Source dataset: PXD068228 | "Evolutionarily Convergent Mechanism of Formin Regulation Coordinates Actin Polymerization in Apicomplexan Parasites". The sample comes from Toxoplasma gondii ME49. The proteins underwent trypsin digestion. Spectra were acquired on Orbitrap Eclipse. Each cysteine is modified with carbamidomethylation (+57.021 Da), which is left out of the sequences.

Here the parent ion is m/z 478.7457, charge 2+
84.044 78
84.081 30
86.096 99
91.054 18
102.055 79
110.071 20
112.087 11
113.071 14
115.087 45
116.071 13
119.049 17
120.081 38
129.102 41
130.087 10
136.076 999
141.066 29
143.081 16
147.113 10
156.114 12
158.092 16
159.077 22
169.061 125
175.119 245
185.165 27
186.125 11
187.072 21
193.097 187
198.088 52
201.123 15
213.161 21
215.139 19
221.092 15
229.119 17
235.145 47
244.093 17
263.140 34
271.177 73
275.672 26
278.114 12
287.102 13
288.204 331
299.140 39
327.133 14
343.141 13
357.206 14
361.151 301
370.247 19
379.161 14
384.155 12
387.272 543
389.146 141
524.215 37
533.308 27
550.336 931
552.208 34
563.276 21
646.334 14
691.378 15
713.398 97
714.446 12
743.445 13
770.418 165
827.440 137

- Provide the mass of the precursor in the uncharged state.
  The calculation (m/z − 1.00728) × 2 returns 955.477 Da.

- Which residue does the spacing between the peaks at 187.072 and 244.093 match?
  The spacing comes out at 57.021. That corresponds to glycine (G), residue mass 57.021.

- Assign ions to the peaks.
  175.119,y1 +R
288.204,y2 +L
387.272,y3 +V
550.336,y4 +Y
275.672,y4++
713.398,y5 +Y
357.206,y5++
770.418,y6 +G
827.440,y7 +G
187.072,b2 +EG
244.093,b3 +G
158.092,y1-NH3
271.177,y2-NH3
370.247,y3-NH3
533.308,y4-NH3
169.061,b2-H2O
389.146,b4-H2O
552.208,b5-H2O
102.055,a1
159.077,a2
185.165,internal-VL-CO
193.097,internal-GY-CO
213.161,internal-VL
221.092,internal-GY
235.145,internal-YV-CO
263.140,internal-YV
278.114,internal-GGY
299.140,internal-YY-CO
327.133,internal-YY
384.155,internal-GYY
84.044,imm(E-H2O)
86.096,imm(L/I)
112.087,imm(R-NH3)
136.076,imm(Y)

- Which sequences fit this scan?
  EGGYYVLR
Posterior probability: 0.99

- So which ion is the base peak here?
  You are looking at imm(Y) at m/z 136.076, which corresponds to the immonium ion of tyrosine.